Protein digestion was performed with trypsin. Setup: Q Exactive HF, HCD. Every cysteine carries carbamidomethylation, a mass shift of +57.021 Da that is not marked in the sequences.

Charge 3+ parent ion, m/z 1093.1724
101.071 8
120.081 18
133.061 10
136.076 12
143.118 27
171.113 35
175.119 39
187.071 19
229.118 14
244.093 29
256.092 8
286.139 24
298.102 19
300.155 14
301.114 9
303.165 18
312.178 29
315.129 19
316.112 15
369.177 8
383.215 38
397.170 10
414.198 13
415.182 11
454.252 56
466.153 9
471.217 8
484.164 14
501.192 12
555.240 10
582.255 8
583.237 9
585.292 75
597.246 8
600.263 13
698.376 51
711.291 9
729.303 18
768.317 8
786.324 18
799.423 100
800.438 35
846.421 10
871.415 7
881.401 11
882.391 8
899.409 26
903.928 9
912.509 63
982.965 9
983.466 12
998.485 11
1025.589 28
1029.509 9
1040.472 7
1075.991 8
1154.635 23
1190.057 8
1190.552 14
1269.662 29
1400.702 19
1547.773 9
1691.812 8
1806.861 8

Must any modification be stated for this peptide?
No.

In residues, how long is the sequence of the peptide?
Peptide length = 31 residues.

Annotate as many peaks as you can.
y(7) 799.423; y(5) 585.292; y(8) 912.509; y(4) 454.252; y(6) 698.376; y(1) 175.119; y(3) 383.215; b(2) 171.113; y(2) 312.178; y(11) 1269.662; DQ internal 244.093; y(9) 1025.589; a(2) 143.118; b(9) 899.409; b(3) 286.139; y(10) 1154.635; ADQ internal 315.129; AD internal 187.071; y(12) 1400.702; GEE-H2O internal 298.102; b(7) 729.303; b(8) 786.324; immonium F 120.081; GEE internal 316.112; y(22)^2+i 1190.552; VE internal 229.118; EGI internal 300.155; b(4) 414.198; b(6) 600.263; y(18)^2+i 983.466; VEAD internal 415.182; b(10) 998.485; b(9)-H2O 881.401; b(4)-NH3 397.170; y(15)^2 846.421; b(7)-H2O 711.291; DQG internal 301.114; y(13) 1547.773; b(6)-NH3 583.237; y(18)^2 982.965; y(16)^2 903.928; y(16) 1806.861; b(8)-H2O 768.317; y(20)^2 1075.991; y(22)^2 1190.057; b(6)-H2O 582.255; b(5) 471.217; y(15) 1691.812; immonium Q 101.071; b(9)-NH3 882.391; a(9) 871.415; y(19)^2 1040.472

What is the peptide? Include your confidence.
VADQGEEGIVEADSADGSFMDELLTLMAAHR (prob. 0.99)

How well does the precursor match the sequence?
A theoretical m/z of 1093.1711 puts the error at +1.2 ppm.

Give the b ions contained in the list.
b2, b3, b4, b5, b6, b7, b8, b9 and b10.

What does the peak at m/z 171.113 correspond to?
The peak at m/z 171.113 is b(2): the first 2 residues (VA), charge 1+.

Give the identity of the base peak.
The ion y(7) gives the peak at m/z 799.423; it corresponds to the last 7 residues (TLMAAHR), charge 1+.